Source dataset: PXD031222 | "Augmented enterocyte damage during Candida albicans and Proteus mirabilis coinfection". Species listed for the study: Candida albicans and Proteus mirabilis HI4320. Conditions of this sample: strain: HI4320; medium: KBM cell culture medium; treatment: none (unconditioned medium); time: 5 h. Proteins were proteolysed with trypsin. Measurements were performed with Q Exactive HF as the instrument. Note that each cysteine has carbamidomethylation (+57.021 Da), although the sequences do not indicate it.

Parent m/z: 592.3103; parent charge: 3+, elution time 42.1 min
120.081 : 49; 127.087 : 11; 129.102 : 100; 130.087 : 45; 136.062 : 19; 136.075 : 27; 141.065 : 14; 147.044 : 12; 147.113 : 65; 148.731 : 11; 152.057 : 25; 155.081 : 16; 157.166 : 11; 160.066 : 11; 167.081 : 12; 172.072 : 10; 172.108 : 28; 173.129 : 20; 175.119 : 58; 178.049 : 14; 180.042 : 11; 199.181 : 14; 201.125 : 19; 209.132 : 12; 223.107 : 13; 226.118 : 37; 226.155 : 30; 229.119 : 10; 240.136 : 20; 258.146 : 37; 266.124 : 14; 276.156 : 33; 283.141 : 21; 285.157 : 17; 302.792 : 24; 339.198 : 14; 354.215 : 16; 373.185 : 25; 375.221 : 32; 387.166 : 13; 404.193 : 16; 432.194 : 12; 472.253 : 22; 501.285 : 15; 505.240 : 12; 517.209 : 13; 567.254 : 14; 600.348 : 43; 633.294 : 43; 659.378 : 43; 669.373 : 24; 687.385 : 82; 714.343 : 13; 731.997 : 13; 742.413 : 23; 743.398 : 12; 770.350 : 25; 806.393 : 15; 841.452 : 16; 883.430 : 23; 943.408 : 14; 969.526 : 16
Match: KPQFVSPGQM(+15.99)GNIVEK - 0.99
Modified residues: oxidation on M10; Molecular formula: C78H127N21O24S; Bonds covered: 11 of 15; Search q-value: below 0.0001; Species: Proteus mirabilis; Precursor neutral mass: 1773.909 Da; Order taken from the database: K1-P2, P7-G8, G11-I13
Fragment annotation:
120.081 : 49 = immonium F; 127.087 : 11 = ?; 129.102 : 100 = y1-H2O; 130.087 : 45 = y1-NH3; 136.062 : 19 = ?; 136.075 : 27 = ?; 141.065 : 14 = ?; 147.044 : 12 = ?; 147.113 : 65 = y1; 148.731 : 11 = ?; 152.057 : 25 = ?; 155.081 : 16 = ?; 157.166 : 11 = ?; 160.066 : 11 = ?; 167.081 : 12 = ?; 172.072 : 10 = ?; 172.108 : 28 = ?; 173.129 : 20 = ?; 175.119 : 58 = ?; 178.049 : 14 = ?; 180.042 : 11 = ?; 199.181 : 14 = ?; 201.125 : 19 = ?; 209.132 : 12 = b2-NH3; 223.107 : 13 = ?; 226.118 : 37 = ?; 226.155 : 30 = b2; 229.119 : 10 = ?; 240.136 : 20 = ?; 258.146 : 37 = y2-H2O; 266.124 : 14 = ?; 276.156 : 33 = y2; 283.141 : 21 = int. PGQ; 285.157 : 17 = int. GNI; 302.792 : 24 = ?; 339.198 : 14 = ?; 354.215 : 16 = b3; 373.185 : 25 = int. PQF; 375.221 : 32 = y3; 387.166 : 13 = ?; 404.193 : 16 = ?; 432.194 : 12 = int. M(+15.99)GNI; 472.253 : 22 = int. PQFV; 501.285 : 15 = b4; 505.240 : 12 = ?; 517.209 : 13 = ?; 567.254 : 14 = ?; 600.348 : 43 = b5; 633.294 : 43 = ?; 659.378 : 43 = y6; 669.373 : 24 = b6-H2O; 687.385 : 82 = b6; 714.343 : 13 = ?; 731.997 : 13 = ?; 742.413 : 23 = y7-CH4SO; 743.398 : 12 = ?; 770.350 : 25 = ?; 806.393 : 15 = y7; 841.452 : 16 = b8; 883.430 : 23 = ?; 943.408 : 14 = ?; 969.526 : 16 = b9